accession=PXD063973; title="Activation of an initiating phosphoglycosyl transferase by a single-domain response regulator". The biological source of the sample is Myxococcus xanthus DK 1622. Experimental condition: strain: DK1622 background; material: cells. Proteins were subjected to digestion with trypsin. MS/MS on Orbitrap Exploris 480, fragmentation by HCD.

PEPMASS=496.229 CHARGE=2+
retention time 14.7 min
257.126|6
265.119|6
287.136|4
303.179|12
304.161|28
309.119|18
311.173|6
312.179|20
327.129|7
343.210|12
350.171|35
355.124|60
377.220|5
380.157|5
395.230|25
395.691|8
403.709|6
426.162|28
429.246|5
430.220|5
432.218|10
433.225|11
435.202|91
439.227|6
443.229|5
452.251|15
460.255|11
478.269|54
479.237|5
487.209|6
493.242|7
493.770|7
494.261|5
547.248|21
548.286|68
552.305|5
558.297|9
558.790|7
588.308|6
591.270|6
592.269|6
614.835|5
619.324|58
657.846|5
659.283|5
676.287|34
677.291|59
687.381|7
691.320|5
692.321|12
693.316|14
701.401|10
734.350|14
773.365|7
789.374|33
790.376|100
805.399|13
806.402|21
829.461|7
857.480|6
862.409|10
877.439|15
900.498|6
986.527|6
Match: EAGDALMER
Confidence: 99%
Monoisotopic mass: 990.4440 Da | Source protein: histidine kinase (MXAN_4640, Q1D3G7) | Location: 16-24 | Neutral mass: 990.443 Da
Matched peaks: 287.14 = y2-17, 304.16 = y2, 355.12 = b4-18, 426.16 = b5-18, 435.20 = y3, 548.29 = y4, 619.32 = y5, 734.35 = y6, 773.37 = y7-18, 862.41 = y8